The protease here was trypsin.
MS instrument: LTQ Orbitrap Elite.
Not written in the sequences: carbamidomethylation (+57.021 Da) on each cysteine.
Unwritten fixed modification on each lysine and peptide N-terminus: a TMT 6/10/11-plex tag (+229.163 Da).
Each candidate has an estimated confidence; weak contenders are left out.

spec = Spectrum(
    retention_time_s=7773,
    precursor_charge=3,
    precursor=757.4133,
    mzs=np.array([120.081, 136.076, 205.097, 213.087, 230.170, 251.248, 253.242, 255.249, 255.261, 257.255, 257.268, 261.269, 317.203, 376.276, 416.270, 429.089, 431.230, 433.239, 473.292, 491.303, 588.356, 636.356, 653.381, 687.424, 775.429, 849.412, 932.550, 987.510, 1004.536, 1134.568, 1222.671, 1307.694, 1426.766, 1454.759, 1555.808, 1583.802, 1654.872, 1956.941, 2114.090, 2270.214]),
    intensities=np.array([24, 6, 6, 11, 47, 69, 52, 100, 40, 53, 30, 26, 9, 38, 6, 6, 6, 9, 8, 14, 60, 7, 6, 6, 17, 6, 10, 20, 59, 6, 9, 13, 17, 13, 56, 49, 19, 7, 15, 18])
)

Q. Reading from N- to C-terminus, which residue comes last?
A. That is lysine (K).

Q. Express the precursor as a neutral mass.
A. Neutral mass: 2269.218 Da; formula: (m/z − 1.00728) × 3.

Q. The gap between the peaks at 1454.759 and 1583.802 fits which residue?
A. The peaks are 129.043 apart, matching glutamate (E) with residue mass 129.043.

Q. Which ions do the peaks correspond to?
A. 376.276: y(1) | 491.303: y(2) | 588.356: y(3) | 687.424: y(4) | 317.203: b(1) | 416.270: b(2) | 473.292: b(3) | 636.356: b(4) | 1004.536: b(7) | 1307.694: b(10) | 1454.759: b(11) | 1583.802: b(12) | 775.429: b(5)-NH3 | 987.510: b(7)-NH3 | 1134.568: b(8)-NH3 | 1426.766: a(11) | 1555.808: a(12) | 2270.214: prec | 120.081: immonium F | 136.076: immonium Y | 230.170: whole tag

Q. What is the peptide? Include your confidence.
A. SVGYRPDFVGFEVPDK, firm, 99%

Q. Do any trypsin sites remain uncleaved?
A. None.

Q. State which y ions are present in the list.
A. y1, y2, y3 and y4.

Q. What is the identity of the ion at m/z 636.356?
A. That peak, m/z 636.356, is b(4): the first 4 residues (SVGY), charge 1+.

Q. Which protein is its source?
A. Hypoxanthine phosphoribosyltransferase (A0A3Q2G286), residues 171 to 186.